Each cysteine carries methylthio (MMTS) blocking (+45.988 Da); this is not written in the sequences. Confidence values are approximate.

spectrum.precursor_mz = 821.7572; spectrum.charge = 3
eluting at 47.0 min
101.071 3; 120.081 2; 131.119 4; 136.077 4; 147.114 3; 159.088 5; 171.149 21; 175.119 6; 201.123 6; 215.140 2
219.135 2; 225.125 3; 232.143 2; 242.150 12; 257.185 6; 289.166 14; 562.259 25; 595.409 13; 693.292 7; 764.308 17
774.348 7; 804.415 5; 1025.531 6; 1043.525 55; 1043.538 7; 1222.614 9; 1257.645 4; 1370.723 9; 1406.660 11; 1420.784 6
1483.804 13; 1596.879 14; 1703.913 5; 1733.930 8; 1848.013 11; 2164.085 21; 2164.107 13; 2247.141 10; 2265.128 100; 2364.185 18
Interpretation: VVTGGSDNHLILVDLRPN[Deamidated]GTDGGR, probability 0.98
Elemental formula: C103H171N33O37 | Intensity explained: 71% | Bond coverage: 16 of 23 | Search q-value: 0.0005 | Protein match: Serine hydroxymethyltransferase (EOD39_2793, A0A444TYR8)
Annotation: y1 at 175.119, y2 at 232.143, y3 at 289.166, y6 at 562.259, y8 at 774.348, y10 at 1043.525, y12 at 1257.645, y13 at 1370.723, y14 at 1483.804, y15 at 1596.879, y16 at 1733.930, y17 at 1848.013, y19^2+ at 1025.531, y21 at 2164.085, y22 at 2265.128, y23 at 2364.185, y22-18 at 2247.141, a2 at 171.149, internal VT at 201.123

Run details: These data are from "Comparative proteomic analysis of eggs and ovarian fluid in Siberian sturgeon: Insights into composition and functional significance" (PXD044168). Organism: Acipenser baerii. The digestion used trypsin. Instrument of acquisition: Orbitrap Exploris 480.